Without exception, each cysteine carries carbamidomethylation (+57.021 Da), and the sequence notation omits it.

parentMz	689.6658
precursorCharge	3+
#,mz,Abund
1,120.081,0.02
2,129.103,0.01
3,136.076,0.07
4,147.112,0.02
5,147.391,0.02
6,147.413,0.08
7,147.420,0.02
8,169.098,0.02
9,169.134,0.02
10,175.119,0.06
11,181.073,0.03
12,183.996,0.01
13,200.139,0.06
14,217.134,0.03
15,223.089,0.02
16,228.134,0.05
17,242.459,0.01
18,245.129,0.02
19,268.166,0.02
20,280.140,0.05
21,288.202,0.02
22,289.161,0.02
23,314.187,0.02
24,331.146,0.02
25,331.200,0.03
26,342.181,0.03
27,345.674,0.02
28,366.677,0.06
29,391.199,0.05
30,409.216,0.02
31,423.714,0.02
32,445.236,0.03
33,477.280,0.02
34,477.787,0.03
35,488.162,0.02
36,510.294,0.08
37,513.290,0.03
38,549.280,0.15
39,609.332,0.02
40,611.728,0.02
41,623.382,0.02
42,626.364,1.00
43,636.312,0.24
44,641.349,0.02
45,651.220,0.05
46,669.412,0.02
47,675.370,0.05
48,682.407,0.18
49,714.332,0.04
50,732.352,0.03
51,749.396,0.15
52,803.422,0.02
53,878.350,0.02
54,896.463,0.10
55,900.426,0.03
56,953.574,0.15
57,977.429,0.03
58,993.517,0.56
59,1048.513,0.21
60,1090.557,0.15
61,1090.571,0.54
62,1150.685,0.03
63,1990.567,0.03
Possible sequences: {"NLYQDEDVPPFISPYGGR": "99%"}
PTMs: none | Molecular formula: C94H135N23O30 | Cleavages seen: 11 of 17 | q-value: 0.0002 | Residues the ladder does not order: N1-L2, Q4-D7, P14-Y15
Assignments: y1 (175.119), y3 (289.161), y5 (549.280), y6 (636.312), y7 (749.396), y8 (896.463), y9 (993.517), y10 (1090.571), b2 (228.134), b3 (391.199), b7 (878.350), b8 (977.429), a2 (200.139), int. PF-CO (217.134), int. PF (245.129), int. PPF (342.181), int. QDED (488.162), imm F (120.081), imm Y (136.076)

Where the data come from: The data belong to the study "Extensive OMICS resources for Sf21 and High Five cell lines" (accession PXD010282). Species in the dataset: Spodoptera frugiperda and Trichoplusia ni. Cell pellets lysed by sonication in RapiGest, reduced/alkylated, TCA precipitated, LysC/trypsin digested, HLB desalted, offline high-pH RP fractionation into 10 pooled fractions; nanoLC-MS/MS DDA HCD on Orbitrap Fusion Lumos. Sample conditions: strain: High Five; material: cells; extract: tryptic peptides, high pH reversed-phase prefractionated; method: MaxQuant Andromeda peak list, HCD FTMS. The digestion used trypsin. The peak lists were processed by MaxQuant, which moves fragments of known charge to their 1+ m/z.